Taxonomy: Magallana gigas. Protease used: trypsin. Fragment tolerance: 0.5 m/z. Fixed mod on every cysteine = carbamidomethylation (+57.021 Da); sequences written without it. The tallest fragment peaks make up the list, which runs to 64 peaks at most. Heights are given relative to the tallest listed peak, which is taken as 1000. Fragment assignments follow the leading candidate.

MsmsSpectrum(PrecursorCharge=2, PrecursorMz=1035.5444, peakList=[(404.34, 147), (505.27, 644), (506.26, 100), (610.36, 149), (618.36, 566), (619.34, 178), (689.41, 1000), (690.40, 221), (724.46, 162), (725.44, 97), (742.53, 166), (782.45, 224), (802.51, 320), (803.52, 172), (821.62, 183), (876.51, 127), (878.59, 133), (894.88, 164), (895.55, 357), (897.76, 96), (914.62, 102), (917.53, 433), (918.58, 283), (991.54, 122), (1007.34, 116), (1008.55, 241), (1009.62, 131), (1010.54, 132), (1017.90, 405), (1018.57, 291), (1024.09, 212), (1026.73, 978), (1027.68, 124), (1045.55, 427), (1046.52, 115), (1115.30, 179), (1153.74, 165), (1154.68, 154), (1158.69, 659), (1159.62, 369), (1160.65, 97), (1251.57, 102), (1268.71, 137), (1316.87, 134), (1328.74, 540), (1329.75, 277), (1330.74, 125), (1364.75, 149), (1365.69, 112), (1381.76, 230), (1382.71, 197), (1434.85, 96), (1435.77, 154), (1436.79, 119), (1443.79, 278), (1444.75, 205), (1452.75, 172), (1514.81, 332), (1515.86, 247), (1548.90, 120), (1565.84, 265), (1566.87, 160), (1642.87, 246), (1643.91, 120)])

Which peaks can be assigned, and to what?
- 404.34: y3
- 505.27: y4
- 618.36: y5
- 689.41: y6
- 802.51: y7
- 917.53: y8
- 1045.55: y9
- 1158.69: y10
- 1328.74: y12
- 1443.79: y13
- 1514.81: y14
- 1642.87: y15
- 878.59: y16 2+
- 742.53: b7
- 1153.74: b11
- 1268.71: b12
- 1381.76: b13
- 1452.75: b14
- 1565.84: b15
- 610.36: b6-NH3
- 724.46: b7-H2O
- 782.45: b8-NH3
- 1008.55: b10-NH3
- 1251.57: b12-NH3
- 1364.75: b13-NH3
- 1434.85: b14-H2O
- 1435.77: b14-NH3
- 1548.90: b15-NH3
- 1026.73: precursor-H2O 2+
- 506.26: y4 iso1
- 619.34: y5 iso1
- 690.40: y6 iso1
- 803.52: y7 iso1
- 918.58: y8 iso1
- 1009.62: b10-NH3 iso1
- 1046.52: y9 iso1
- 1159.62: y10 iso1
- 1329.75: y12 iso1
- 1365.69: b13-NH3 iso1
- 1382.71: b13 iso1
- 1436.79: b14-NH3 iso1
- 1444.75: y13 iso1
- 1515.86: y14 iso1
- 1566.87: b15 iso1
- 1643.91: y15 iso1

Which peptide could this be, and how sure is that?
QSVIQADGLLQDIALTNDR - high

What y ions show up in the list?
y3, y4, y5, y6, y7, y8, y9, y10, y12, y13, y14, y15 and y16.

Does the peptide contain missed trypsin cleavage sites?
Missed cleavages: none.

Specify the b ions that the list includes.
b7, b11, b12, b13, b14 and b15.